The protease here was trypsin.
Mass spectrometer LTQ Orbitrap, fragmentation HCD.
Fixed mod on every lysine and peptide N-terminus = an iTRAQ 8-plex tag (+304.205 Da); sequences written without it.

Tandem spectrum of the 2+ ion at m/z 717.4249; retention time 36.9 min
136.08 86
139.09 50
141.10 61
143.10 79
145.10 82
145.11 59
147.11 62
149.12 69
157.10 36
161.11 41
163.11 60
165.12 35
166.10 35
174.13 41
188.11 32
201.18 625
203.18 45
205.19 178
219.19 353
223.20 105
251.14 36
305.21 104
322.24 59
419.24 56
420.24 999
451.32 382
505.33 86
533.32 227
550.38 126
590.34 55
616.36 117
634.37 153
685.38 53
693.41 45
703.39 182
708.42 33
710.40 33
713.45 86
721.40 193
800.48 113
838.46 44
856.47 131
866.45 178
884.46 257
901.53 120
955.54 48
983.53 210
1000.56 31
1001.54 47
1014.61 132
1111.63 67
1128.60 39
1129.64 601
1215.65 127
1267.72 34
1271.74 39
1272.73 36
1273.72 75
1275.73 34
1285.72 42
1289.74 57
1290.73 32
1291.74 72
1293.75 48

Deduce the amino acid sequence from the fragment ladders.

At charge 2+, a precursor m/z of 717.4249 gives a neutral mass of 1432.835 Da.

In the y series, reading runs from the C-terminus and begins at water plus a proton (19.018):
y1 451.32: +432.30 = K(+304.21)
y2 550.38: +99.06 = V
y3 713.45: +163.07 = Y
y4 800.48: +87.03 = S
y5 901.53: +101.05 = T
y6 1014.61: +113.08 = L/I
Subtracting the last y ion from MH+: 419.23 = D with the terminal +304.21

With a proton (1.007) as the starting point, the b ladder from the N-terminus reads:
b1 420.24: +419.23 = D with the terminal +304.21
b2 533.32: +113.08 = L/I
b3 634.37: +101.05 = T
b4 721.40: +87.03 = S
b5 884.46: +163.06 = Y
b6 983.53: +99.07 = V
End of the b ladder to MH+ - H2O: 432.30 = K(+304.21)

Matched peptide: DLTSYVK. Calculated mass: 1432.839 Da. Caveat: nothing in these steps tells L from I.

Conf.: confident
Peak identities:
b1 420.24
y1 451.32
b5 884.46
b2 533.32
b6 983.53
b4 721.40
b4-H2O 703.39
b5-H2O 866.45
b3 634.37
y6 1014.61
a5 856.47
y2 550.38
y5 901.53
b3-H2O 616.36
y4 800.48
tag ion 305.21
a2 505.33
y3 713.45
imm(Y) 136.08
a6 955.54
precursor-H2O(2+) 708.42